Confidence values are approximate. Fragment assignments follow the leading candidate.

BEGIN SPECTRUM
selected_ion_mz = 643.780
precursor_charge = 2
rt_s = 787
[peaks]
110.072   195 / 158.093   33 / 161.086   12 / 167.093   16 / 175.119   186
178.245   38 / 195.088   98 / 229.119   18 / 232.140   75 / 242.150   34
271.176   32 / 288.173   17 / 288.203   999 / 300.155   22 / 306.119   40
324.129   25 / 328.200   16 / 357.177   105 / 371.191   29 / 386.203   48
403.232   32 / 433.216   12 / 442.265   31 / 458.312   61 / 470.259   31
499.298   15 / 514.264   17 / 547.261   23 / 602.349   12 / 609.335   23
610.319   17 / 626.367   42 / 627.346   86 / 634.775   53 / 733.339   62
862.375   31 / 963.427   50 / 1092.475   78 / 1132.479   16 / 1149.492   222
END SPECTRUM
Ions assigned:
ion	m/z
y1 +R	175.119
y2 +G	232.140
y4 +NS	433.216
y5 +N	547.261
y6 +W	733.339
y7 +E	862.375
y8 +T	963.427
y9 +E	1092.475
y10 +G	1149.492
b2 +HG	195.088
b3 +E	324.129
y1-NH3	158.093
b3-H2O	306.119
a2	167.093
prec-H2O^2	634.775
imm. H	110.072
Proposed peptide: HGETEWNNSGR
Confidence: 99%
PTMs: none
Explained intensity: 41%
Cleavages seen: 9 of 10
Order not shown by the fragments: N8-S9

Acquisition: The sample was sourced from Moorella thermoacetica ATCC 39073. Conditions of this sample: strain: ATCC 39073. Protein cleavage by trypsin. Instrument used: Orbitrap Fusion Lumos. Fragmentation used: HCD.